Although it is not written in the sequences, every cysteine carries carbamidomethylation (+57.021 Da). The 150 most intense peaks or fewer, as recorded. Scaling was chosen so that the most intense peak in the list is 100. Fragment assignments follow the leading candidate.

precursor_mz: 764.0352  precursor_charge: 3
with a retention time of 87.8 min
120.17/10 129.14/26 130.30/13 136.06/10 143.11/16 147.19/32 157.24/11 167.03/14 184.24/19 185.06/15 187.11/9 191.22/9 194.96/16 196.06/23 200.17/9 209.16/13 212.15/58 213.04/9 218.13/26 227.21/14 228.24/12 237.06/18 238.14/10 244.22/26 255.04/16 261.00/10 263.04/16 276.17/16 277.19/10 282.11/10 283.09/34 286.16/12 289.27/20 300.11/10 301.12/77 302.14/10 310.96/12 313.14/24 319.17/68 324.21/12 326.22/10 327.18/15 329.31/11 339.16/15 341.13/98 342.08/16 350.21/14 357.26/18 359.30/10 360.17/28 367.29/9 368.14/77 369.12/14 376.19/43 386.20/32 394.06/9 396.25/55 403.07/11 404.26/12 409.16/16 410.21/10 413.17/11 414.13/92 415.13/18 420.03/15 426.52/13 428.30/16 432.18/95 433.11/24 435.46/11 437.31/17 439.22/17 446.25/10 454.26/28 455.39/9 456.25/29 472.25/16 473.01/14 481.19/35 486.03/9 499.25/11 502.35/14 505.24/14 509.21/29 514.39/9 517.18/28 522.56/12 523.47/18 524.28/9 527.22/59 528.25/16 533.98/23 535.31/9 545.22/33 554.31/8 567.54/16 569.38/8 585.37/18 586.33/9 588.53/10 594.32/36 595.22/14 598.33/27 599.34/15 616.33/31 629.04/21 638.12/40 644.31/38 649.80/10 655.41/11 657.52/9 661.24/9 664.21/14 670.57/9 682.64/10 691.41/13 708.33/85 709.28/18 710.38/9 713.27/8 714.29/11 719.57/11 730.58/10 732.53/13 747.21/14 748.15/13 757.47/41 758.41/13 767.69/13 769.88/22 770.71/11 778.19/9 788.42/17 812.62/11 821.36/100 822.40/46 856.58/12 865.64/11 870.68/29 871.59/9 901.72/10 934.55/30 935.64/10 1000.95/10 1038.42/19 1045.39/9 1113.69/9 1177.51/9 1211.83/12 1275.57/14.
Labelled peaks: 147.19 y1, 218.13 y2, 289.27 y3, 376.19 y4, 594.32 y6, 708.33 y7, 821.36 y8, 934.55 y9, 1177.51 y11, 638.12 y12 2+, 319.17 b2, 432.18 b3, 545.22 b4, 616.33 b5, 788.42 b7, 129.14 y1-H2O, 200.17 y2-H2O, 301.12 b2-H2O, 527.22 b4-H2O, 598.33 b5-H2O, 433.11 b3 isotope, 528.25 b4-H2O isotope, 595.22 y6 isotope, 709.28 y7 isotope, 822.40 y8 isotope, 935.64 y9 isotope
Likeliest peptide: [Acetyl]-EM[Oxidation]LIADGIDPNELLNSMSAAK, probability 0.80; or none of these, probability 0.20
Measured neutral mass: 2289.084 Da

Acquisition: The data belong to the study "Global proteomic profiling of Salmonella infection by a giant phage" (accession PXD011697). The sample: organism: Salmonella enterica serovar Typhimurium; material: cells; medium: M9CA medium with glucose. Cleaved with trypsin. The mass spectrometer used for acquisition was Orbitrap Fusion Lumos. Fragments were measured at unit resolution, so match them within 0.5 m/z.